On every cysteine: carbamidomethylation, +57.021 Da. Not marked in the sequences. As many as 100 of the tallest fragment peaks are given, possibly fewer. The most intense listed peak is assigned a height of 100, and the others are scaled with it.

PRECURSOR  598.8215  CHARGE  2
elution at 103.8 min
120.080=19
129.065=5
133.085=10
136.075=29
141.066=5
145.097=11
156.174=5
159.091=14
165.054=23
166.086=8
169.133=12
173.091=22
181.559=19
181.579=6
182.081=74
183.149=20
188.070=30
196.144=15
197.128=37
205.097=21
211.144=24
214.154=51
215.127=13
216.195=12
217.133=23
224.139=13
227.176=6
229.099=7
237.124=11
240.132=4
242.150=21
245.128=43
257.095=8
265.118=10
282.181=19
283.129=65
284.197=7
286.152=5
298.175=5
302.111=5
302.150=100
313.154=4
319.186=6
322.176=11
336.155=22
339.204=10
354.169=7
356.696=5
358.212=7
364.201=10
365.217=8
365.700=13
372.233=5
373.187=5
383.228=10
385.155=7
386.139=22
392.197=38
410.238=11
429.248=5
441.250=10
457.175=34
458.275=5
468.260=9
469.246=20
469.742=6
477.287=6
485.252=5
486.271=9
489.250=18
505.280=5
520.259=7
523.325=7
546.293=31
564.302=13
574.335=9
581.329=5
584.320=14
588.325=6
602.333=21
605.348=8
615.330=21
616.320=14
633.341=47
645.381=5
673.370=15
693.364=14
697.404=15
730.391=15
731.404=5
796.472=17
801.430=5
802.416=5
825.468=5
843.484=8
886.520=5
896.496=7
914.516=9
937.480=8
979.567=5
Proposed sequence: QLPFFPIATY
Probability: 0.99
Mods: none
Monoisotopic mass: 1195.6277 Da
Matched intensity: 48%
Cleavages seen: 8 of 9
Species: Homo sapiens
Observed mass: 1195.628 Da
Ion assignments: y1 = 182.08 | y2 = 283.13 | a2 = 214.15 | b5 = 633.34 | PFF internal = 392.20 | y5-H2O = 546.29 | imm(Y) = 136.08 | y3-H2O = 336.16 | b2 = 242.15 | PFFPI internal = 602.33 | b5-H2O = 615.33 | b4-NH3 = 469.25 | PIA internal = 282.18 | imm(F) = 120.08 | PFFP internal = 489.25 | b6 = 730.39 | PFFPIA internal = 673.37 | b5-NH3 = 616.32 | y6-H2O = 693.36 | b2-H2O = 224.14 | y5 = 564.30 | b3-NH3 = 322.18 | b3 = 339.20 | y2-H2O = 265.12 | PIAT internal = 383.23 | b8 = 914.52 | b4 = 486.27 | b4-H2O = 468.26 | b7 = 843.48 | a5 = 605.35 | y8-H2O = 937.48 | y3 = 354.17 | LPF internal = 358.21 | b8-H2O = 896.50 | a8 = 886.52 | LPFF internal = 505.28 | b7-H2O = 825.47 | FPIA internal = 429.25 | a4 = 458.28

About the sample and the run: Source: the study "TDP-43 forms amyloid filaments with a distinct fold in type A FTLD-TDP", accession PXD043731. The origin of the sample is Homo sapiens. Digestion protease: chymotrypsin. Recorded with HCD fragmentation (instrument: Orbitrap Eclipse).